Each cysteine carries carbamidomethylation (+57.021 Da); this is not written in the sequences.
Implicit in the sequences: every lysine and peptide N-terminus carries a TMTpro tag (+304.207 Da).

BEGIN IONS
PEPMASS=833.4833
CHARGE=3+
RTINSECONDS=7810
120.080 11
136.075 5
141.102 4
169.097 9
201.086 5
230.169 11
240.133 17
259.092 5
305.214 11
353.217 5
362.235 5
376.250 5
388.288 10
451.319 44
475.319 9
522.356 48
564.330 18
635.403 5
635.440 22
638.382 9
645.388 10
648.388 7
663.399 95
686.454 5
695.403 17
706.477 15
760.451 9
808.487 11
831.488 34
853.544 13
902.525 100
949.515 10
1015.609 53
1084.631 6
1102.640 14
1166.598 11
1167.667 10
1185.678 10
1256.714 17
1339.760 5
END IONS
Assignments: {"immonium F": 120.080, "int PA-CO": 141.102, "int PA": 169.097, "int AE": 201.086, "int PAA": 240.133, "int EE": 259.092, "intact tag": 305.214, "int PAAI": 353.217, "b1": 376.250, "y1": 451.319, "y2": 522.356, "b3": 564.330, "a4": 635.403, "y3": 635.440, "b4-H2O": 645.388, "b4": 663.399, "y4": 706.477, "b5": 760.451, "b6": 831.488, "y5": 853.544, "b7": 902.525, "b8": 1015.609, "b9-H2O": 1084.631, "b9": 1102.640, "b10-H2O": 1185.678, "b11-H2O": 1256.714}
Suggested sequence: ASTVPAAISTAEEIFAIAK - 99%
Chemical formula: C101[13C]14H190N22[15N]4O34; Theoretical neutral mass: 2497.4289 Da; Precursor error: -0.3 ppm; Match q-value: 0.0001; Protein's organism: Mus musculus; Precursor neutral mass: 2497.428 Da; Stretches of unproven order: S2-T3, T10-I14

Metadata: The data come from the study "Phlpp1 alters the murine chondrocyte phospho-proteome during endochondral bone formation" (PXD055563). Sampled organism(s): Mus musculus. Conditions of this sample: material: chondrocytes; extract: total protein (unenriched); fraction: 10. Cleaved with trypsin. Mass spectrometer used: Orbitrap Fusion Lumos.